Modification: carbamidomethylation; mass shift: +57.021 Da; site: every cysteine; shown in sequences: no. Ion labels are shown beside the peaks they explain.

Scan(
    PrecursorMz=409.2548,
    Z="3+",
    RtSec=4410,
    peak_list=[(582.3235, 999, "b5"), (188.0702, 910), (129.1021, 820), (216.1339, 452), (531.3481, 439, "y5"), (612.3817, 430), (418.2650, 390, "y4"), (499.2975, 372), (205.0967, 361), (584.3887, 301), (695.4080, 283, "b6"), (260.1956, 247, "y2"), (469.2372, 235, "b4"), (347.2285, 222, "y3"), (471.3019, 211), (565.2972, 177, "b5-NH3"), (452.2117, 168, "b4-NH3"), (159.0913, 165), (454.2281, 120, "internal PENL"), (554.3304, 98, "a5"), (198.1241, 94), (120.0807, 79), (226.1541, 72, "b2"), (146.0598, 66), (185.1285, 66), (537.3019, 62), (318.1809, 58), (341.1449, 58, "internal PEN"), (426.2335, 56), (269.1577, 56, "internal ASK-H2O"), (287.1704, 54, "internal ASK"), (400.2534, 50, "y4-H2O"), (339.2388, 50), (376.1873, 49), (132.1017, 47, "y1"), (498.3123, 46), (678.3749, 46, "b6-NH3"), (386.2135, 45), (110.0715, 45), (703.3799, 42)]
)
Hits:
1) KPENLLLASKL [99%]
Mods: none; Chemical formula: C56H100N14O16; Error: -1.3 ppm; Share of listed intensity explained: 44%; Backbone bonds with an ion: 8 of 10; Protein match: Calcium/calmodulin-dependent protein kinase type II subunit alpha (CAMK2A, Q9UQM7); Residues: 137-147; Precursor neutral mass: 1224.743 Da; Order not fixed by the main ion series: K1-P2, E3-N4

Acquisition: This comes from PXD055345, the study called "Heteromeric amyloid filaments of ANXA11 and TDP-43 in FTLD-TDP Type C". This one is from Homo sapiens. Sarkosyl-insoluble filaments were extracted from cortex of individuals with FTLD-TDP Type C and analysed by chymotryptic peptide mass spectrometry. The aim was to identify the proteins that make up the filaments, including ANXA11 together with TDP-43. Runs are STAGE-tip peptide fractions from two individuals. Sample details: material: prefrontal cortex, sarkosyl-insoluble filament extract; clinical group: FTLD-TDP type C; extract: sarkosyl-insoluble, chymotrypsin digest; fraction: 1. Proteins were subjected to digestion with chymotrypsin. Fragment spectra were generated by HCD and measured on Q Exactive Plus.